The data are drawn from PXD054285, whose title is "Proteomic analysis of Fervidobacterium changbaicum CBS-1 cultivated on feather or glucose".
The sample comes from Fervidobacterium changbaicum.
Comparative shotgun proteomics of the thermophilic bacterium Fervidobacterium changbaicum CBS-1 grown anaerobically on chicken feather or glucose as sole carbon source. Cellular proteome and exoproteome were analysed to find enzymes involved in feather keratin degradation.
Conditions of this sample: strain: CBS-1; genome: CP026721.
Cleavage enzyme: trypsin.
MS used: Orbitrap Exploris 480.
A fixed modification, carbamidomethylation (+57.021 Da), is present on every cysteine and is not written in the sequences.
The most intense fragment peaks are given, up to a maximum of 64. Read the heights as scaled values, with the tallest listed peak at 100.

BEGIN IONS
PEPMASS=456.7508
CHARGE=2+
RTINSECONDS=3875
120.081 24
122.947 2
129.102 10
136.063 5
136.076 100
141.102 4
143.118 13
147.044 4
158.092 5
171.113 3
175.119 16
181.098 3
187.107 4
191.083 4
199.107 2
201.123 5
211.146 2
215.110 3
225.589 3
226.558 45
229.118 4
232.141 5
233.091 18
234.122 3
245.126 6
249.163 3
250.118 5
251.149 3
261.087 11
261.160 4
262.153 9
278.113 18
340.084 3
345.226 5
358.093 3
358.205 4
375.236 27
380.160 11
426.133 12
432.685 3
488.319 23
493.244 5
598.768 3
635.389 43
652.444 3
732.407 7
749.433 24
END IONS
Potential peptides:
* YNFLLSR	99%
Modified residues: none
Calculated mass: 911.4865 Da
Bonds covered: 6 of 6
Protein: Vitamin B12-dependent ribonucleotide reductase (CBS1_01785, A0ABX5QQ49)
Specificity: one end was not made by the enzyme
Order not shown by the fragments: none
Annotated peaks: [(120.081, "imm. F"), (136.076, "imm. Y"), (158.092, "y1-NH3"), (175.119, "y1"), (201.123, "LS internal"), (245.126, "y2-NH3"), (250.118, "a2"), (261.087, "b2-NH3"), (261.160, "FL internal"), (262.153, "y2"), (278.113, "b2"), (358.205, "y3-NH3"), (375.236, "y3"), (488.319, "y4"), (635.389, "y5"), (732.407, "y6-NH3"), (749.433, "y6")]